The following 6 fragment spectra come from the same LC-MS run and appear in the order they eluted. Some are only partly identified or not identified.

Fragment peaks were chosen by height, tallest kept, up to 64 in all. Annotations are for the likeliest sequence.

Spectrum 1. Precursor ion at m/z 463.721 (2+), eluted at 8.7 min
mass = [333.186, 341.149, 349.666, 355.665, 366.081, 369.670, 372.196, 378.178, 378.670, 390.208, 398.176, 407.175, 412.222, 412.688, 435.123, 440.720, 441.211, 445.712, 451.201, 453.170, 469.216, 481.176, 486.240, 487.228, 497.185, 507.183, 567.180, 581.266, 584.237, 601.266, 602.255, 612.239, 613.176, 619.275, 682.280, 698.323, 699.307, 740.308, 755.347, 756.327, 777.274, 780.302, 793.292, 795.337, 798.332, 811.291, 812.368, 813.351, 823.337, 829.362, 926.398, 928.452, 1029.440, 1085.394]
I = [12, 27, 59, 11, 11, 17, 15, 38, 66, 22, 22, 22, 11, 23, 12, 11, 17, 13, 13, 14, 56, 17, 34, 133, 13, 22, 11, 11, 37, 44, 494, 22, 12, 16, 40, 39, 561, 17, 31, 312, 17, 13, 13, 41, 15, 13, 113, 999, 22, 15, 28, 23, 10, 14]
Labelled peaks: y3 = 333.186, y4 = 390.208, y5 = 487.228, y6 = 602.255, y7 = 699.307, y8 = 756.327, y8^2+ = 378.670, y9 = 813.351, y9^2+ = 407.175, y4-H2O = 372.196, y5-H2O = 469.216, y6-H2O = 584.237, y7-NH3 = 682.280, y7-H2O^2+ = 341.149, y9-H2O = 795.337, y9-H2O^2+ = 398.176
Best hit: LGGPDN[Ammonia-loss]GGTR
P(correct): 75%

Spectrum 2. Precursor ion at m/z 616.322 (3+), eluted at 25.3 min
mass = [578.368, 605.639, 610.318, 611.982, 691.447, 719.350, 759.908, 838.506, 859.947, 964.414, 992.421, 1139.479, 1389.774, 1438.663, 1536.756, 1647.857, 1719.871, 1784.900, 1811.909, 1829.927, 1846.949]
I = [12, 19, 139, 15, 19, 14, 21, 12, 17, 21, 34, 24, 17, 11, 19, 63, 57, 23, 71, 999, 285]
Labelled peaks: y4 = 578.368, y5 = 691.447, y6 = 838.506, y10 = 1389.774, y11^2+ = 759.908, y12 = 1647.857, y13^2+ = 859.947, b8-NH3 = 992.421, b9-NH3 = 1139.479, b11-NH3^2+ = 719.350, b12-NH3 = 1536.756, parent-H2O^3+ = 610.318, parent = 1846.949
Best hit: QAEEEREHFLK[Carbamidomethyl]VFK
P(correct): 70%

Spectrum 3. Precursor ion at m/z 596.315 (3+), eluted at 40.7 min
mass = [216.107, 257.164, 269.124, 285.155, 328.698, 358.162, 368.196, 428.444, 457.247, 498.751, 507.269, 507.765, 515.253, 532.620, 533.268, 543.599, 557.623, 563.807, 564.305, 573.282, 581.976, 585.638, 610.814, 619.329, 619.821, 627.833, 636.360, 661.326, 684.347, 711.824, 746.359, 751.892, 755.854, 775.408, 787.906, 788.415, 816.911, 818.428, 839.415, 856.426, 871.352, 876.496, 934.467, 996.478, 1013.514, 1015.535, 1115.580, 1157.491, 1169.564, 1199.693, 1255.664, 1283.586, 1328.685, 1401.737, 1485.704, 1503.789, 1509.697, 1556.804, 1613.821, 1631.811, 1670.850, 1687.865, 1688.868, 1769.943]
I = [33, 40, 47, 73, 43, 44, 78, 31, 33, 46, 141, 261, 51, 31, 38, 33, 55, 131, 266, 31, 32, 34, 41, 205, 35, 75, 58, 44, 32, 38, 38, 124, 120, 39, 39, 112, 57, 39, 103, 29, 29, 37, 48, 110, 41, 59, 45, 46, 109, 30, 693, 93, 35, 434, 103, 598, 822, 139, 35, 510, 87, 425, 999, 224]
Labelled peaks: y5^2+ = 328.698, y8 = 1013.514, y8^2+ = 507.269, y9^2+ = 563.807, y10^2+ = 627.833, y11 = 1401.737, y12^2+ = 751.892, y15 = 1687.865, b4 = 285.155, b6 = 533.268, b7 = 661.326, y8-NH3 = 996.478, y8-NH3^2+ = 498.751, y10-NH3^2+ = 619.329, y13-NH3 = 1556.804, y14-NH3 = 1613.821, y15-NH3 = 1670.850, b5-H2O = 368.196, b6-H2O = 515.253
Best hit: VGGATFQIPMQ[Deamidated]IRPDR
P(correct): 85%
Elemental formula: C78H127N23O23S

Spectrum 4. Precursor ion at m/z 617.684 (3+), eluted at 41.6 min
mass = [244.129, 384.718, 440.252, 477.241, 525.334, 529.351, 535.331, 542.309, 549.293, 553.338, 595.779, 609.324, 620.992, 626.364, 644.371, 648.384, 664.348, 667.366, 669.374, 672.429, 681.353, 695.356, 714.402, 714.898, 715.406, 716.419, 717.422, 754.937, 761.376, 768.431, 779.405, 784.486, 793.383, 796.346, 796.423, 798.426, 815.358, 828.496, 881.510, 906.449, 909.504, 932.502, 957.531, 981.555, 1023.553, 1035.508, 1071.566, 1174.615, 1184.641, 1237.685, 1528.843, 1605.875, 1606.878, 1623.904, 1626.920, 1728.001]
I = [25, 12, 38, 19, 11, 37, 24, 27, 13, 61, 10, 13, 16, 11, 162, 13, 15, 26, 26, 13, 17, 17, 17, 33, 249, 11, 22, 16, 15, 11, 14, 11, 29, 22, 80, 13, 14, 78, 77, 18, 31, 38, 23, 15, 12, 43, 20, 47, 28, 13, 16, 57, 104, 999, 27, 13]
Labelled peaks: y5 = 529.351, y6 = 644.371, y7 = 715.406, y8 = 828.496, y9 = 957.531, y10 = 1071.566, y11 = 1184.641, y13^2+ = 714.402, y15 = 1623.904, b6 = 667.366, b9 = 1023.553, b15 = 1605.875, y14-H2O^2+ = 754.937, y15-NH3 = 1606.878, b13-H2O^2+ = 681.353, int DK = 244.129, int PVDK = 440.252
Best hit: NIPVDKLNEIAN[Deamidated]GLLAR
P(correct): 98%
Elemental formula: C81H139N23O26

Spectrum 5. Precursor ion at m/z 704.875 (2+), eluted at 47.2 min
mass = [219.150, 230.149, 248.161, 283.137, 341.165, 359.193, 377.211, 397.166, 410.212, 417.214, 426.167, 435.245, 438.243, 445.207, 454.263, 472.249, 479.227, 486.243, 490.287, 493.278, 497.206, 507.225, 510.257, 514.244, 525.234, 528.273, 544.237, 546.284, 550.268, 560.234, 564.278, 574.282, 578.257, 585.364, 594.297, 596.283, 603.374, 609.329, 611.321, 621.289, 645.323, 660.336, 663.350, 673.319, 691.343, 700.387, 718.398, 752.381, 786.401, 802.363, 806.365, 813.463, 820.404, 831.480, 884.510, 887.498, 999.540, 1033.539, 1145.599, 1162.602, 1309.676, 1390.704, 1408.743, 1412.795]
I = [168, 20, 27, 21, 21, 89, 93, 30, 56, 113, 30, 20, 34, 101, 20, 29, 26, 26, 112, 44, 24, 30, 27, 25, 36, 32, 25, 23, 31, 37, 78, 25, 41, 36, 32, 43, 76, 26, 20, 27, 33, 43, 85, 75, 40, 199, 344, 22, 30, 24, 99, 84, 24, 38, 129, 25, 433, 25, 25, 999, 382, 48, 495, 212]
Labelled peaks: y2 = 248.161, y4 = 490.287, y5 = 603.374, y6 = 700.387, y7 = 813.463, y8 = 884.510, y9 = 999.540, y10 = 1162.602, y11 = 1309.676, b3 = 410.212, b4 = 525.234, b5 = 596.283, b7 = 806.365, y2-H2O = 230.149, y3-H2O = 359.193, y5-H2O = 585.364, b4-H2O = 507.225, b5-H2O = 578.257, b6-H2O = 691.343, a2 = 219.150, parent = 1408.743, int FYD = 426.167, int FYDA = 497.206
Best hit: VFYDAID[Dehydrated]IIETK
P(correct): 65%

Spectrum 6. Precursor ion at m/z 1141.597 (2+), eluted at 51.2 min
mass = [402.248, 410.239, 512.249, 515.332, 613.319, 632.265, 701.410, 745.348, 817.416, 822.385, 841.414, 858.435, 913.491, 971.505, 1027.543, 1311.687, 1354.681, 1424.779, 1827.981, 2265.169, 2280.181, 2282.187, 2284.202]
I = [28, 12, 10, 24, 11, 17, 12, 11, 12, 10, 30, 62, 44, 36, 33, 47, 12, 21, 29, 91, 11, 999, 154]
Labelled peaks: y4 = 402.248, y5 = 515.332, y6 = 701.410, y8 = 913.491, y9 = 1027.543, y12 = 1311.687, y13 = 1424.779, b7 = 745.348, b8 = 858.435, b9 = 971.505, b8-NH3 = 841.414, parent = 2282.187, int PDWI = 512.249
Best hit: INTSTNNIIGNINPDWIGGIR
P(correct): 90%
Elemental formula: C99H160N30O32

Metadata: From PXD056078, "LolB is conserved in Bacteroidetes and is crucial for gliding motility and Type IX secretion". Source species: Flavobacterium johnsoniae. The peptides come from proteins digested with trypsin. Spectra were acquired on timsTOF Pro.